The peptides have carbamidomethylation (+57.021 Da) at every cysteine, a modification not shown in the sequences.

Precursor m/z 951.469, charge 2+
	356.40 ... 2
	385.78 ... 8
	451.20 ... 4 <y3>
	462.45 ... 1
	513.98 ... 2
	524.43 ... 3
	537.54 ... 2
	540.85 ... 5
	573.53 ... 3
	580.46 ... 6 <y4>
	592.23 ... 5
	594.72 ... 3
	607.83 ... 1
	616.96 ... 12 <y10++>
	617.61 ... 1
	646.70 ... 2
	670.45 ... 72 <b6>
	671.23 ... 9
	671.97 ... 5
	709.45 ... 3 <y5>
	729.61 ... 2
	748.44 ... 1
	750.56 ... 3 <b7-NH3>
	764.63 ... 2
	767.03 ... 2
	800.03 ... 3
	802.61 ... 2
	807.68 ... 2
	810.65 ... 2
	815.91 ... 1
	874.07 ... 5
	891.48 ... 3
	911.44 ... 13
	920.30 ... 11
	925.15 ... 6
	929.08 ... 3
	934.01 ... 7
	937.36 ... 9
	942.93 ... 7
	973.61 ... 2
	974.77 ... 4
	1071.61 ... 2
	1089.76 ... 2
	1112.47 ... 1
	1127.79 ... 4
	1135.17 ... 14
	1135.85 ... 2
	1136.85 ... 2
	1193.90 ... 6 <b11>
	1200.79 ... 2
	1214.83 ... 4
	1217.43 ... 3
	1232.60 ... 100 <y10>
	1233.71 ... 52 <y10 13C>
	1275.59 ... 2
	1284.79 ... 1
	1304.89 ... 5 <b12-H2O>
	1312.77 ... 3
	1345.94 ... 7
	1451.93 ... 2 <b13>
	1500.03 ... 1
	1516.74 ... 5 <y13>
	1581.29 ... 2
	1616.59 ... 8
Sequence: [+26.0157]-LFVGNLPPDITEEEM[+15.9949]R
Estimated confidence: 90%
PTMs: an acetaldehyde adduct on the N-terminus and oxidation on M15
Share of listed intensity explained: 58%
Species: Homo sapiens
Measured neutral mass: 1900.923 Da
Residues the ladder does not order: L1-V3, G4-L6, P7-T11, E14-R16

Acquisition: The biological material was derived from Homo sapiens. The proteins underwent trypsin digestion. Fragment tolerance: 0.5 m/z.